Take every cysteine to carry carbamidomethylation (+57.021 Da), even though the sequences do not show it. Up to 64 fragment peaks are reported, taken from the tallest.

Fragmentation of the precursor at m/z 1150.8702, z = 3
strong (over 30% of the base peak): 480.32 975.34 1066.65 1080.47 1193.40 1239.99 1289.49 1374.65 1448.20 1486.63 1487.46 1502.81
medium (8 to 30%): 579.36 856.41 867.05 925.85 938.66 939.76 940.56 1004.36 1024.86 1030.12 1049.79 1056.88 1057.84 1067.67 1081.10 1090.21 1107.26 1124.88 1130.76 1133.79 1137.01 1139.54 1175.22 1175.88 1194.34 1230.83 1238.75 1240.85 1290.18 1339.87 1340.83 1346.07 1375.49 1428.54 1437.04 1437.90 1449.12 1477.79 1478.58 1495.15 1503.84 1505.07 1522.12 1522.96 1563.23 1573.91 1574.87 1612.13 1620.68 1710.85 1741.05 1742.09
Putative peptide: not identified
Observed mass: 3449.589 Da

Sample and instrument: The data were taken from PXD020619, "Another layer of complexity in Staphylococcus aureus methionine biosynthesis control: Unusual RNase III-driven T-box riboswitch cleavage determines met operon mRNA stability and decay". Taxonomy: Staphylococcus aureus subsp. aureus str. Newman. The sample: strain: Newman; material: cells; medium: chemically defined medium without methionine; treatment: methionine addition after methionine deprivation; dose: 10 mM methionine; time: 60 min after methionine addition; method: Orbitrap Elite, label-free. The enzyme used for digestion was trypsin. The experiment used CID for fragmentation. Expect fragment mass errors of up to 0.5 m/z.